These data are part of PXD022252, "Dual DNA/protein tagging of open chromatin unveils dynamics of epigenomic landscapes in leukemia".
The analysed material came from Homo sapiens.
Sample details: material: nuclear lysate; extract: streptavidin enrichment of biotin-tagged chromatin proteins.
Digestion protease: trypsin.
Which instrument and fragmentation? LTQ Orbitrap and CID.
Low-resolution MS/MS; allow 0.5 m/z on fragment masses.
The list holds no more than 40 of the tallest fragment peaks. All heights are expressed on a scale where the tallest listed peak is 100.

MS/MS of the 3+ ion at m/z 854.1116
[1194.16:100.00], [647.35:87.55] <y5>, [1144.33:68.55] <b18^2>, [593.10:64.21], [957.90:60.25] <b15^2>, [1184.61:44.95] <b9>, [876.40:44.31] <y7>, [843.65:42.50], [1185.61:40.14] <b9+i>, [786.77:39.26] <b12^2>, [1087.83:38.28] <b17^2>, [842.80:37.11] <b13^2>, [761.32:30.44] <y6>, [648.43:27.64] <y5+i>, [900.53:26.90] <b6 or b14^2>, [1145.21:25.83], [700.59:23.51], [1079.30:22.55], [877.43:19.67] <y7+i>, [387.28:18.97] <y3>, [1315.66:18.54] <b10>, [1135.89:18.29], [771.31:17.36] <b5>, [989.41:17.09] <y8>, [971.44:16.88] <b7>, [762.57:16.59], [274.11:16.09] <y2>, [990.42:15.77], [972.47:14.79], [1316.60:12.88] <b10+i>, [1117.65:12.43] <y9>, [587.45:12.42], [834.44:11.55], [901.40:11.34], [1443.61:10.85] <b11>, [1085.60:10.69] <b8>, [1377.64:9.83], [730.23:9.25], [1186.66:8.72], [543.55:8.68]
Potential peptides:
1. (tmt)-DELLAEANVMQQLDNPYIVR [secure]
Modifications: a TMT 6/10/11-plex tag on the N-terminus
Precursor mass error: -3.0 ppm
Matched intensity: 63%
Cleavages seen: 12 of 19
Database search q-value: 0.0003
Protein match: Tyrosine-protein kinase SYK (SYK, P43405)
Protein positions: 415-434
Observed mass: 2559.313 Da
Residues the ladder does not order: D1-A5, E6-A7, P16-Y17, V19-R20